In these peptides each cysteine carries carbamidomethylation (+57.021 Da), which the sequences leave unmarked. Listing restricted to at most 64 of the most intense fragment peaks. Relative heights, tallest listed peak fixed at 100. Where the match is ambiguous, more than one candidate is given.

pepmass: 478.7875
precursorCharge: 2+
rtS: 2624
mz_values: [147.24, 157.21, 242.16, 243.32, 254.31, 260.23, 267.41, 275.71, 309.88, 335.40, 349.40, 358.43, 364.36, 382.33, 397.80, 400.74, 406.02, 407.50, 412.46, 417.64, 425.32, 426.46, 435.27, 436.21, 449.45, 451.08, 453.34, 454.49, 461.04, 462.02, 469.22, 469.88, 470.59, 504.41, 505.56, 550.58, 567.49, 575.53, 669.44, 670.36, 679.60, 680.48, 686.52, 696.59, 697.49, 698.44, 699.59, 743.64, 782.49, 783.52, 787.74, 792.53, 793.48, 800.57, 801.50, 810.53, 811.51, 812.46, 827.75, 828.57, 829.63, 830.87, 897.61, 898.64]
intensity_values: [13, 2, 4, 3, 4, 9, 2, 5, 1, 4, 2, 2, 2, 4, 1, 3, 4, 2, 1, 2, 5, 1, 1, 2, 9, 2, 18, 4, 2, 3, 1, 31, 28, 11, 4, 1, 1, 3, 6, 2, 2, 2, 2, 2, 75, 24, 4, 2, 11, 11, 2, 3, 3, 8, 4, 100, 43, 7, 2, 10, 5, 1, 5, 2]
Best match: RPQAPFLK
Conf.: almost certain, 99%
Mods: none | Elemental formula: C45H73N13O10 | Theoretical neutral mass: 955.5603 Da | Error: +0.1 ppm | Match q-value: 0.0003 | From protein: Peptide/nickel transport system substrate-binding protein (HNR31_003347, A0A7V9Z9G4) | Measured neutral mass: 955.560 Da | Residues the ladder does not order: P5-F6
Fragment matches: 147.24 (y1) | 254.31 (b2) | 260.23 (y2) | 364.36 (b3-H2O) | 382.33 (b3) | 425.32 (a4) | 453.34 (b4) | 454.49 (b4 M+1) | 469.88 (parent-H2O++) | 504.41 (y4) | 505.56 (y4 M+1) | 575.53 (y5) | 669.44 (a6) | 697.49 (b6) | 698.44 (b6 M+1) | 782.49 (y7-H2O or a7) | 792.53 (b7-H2O) | 793.48 (b7-NH3) | 800.57 (y7) | 801.50 (y7 M+1) | 810.53 (b7) | 811.51 (b7 M+1)

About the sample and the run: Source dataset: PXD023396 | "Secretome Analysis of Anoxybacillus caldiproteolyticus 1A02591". Source species: Thermaerobacillus caldiproteolyticus. The sample: strain: 1A02591; material: culture supernatant (secretome); medium: casein medium (0.3% casein, 0.2% yeast extract, artificial seawater, pH 7.5); time: 12 h growth at 55°C; extract: TCA/acetone precipitated proteins, trypsin digest; genome: JAEILW000000000. The digesting enzyme was trypsin. Measured on LTQ Orbitrap Elite (CID). Low-resolution MS/MS; allow 0.5 m/z on fragment masses.